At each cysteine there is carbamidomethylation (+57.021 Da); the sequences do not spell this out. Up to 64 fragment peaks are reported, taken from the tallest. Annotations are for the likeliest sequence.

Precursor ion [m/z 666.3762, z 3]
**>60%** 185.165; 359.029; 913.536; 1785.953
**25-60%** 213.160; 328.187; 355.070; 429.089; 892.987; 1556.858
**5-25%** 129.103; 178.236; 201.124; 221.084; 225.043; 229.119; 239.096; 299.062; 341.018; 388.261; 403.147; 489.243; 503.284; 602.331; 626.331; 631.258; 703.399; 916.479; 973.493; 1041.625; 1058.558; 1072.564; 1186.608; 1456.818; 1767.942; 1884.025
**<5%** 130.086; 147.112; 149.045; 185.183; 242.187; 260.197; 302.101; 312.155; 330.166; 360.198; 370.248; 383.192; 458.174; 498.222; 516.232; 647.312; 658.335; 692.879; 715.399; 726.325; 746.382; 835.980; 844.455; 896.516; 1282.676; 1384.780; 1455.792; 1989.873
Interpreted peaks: y1-18 (129.103), y1-17 (130.086), y1 (147.112), a2 (185.165), int TV (201.124), b2 (213.160), int DL (229.119), y2-18 (242.187), y2 (260.197), int ADD (302.101), int DLT-18 (312.155), b3 (328.187), int DLT (330.166), y3-18 (370.248), y3 (388.261), int TADD (403.147), y4 (503.284), y6 (703.399), y16(2+) (892.987), y8-17 (896.516), y8 (913.536), y9 (1041.625), y12 (1384.780), y13 (1455.792), y14 (1556.858), y16-17 (1767.942), y17 (1884.025)
Possible sequences:
1) LVDLTADDLKPLTVN(+0.98)QIK (confidence 99%)
Molecular formula: C89H153N21O30; Precursor error: -1.2 ppm; Share of listed intensity explained: 53%; Measured neutral mass: 1996.107 Da; Stretches of unproven order: D7-L9, P11-L12, T13-V14

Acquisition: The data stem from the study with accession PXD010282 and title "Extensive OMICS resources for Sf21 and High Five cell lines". Species listed for the study: Spodoptera frugiperda and Trichoplusia ni. Sample conditions: strain: High Five; material: cells; extract: tryptic peptides, high pH reversed-phase prefractionated; method: MaxQuant Andromeda peak list, HCD FTMS. Protein digestion was performed with trypsin. Charge deconvolution was applied to those fragments whose charge was readable.